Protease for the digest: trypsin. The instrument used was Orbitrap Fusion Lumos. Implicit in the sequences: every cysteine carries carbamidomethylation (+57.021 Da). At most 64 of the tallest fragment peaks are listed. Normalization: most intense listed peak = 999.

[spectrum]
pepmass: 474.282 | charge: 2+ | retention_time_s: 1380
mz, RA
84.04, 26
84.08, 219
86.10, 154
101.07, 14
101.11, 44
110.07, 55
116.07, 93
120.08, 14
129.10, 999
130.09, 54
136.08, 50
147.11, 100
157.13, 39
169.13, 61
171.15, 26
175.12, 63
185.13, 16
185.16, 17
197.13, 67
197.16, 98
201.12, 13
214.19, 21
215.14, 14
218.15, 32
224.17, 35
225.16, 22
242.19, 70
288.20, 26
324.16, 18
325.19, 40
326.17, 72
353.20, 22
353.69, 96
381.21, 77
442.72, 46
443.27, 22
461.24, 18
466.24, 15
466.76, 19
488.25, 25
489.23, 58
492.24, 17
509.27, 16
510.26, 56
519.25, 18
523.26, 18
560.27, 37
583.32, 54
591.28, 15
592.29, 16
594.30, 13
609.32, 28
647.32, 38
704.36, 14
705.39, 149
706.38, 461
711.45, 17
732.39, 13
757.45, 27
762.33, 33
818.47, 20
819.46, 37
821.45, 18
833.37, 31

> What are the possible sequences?
KIPVQ(+0.98)YAK [98%]

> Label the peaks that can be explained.
ion	m/z
imm(K-NH3)	84.08
imm(L/I)	86.10
a1	101.11
y1-H2O	129.10
y1-NH3	130.09
imm(Y)	136.08
y1	147.11
y2-NH3	201.12
a2	214.19
y2	218.15
b2-H2O	224.17
b2-NH3	225.16
b2	242.19
internal PVQ(+0.98)	326.17
y6²⁺	353.69
y3	381.21
internal PVQ(+0.98)Y	489.23
y4-H2O	492.24
y4	510.26
internal PVQ(+0.98)YA	560.27
y5-NH3	592.29
y5	609.32
y6	706.38
y7	819.46

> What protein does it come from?
Protein translocase subunit SecY (secY, A0A0H5B617), residues 243 to 250.

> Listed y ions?
y1, y2, y3, y4, y5, y6 and y7.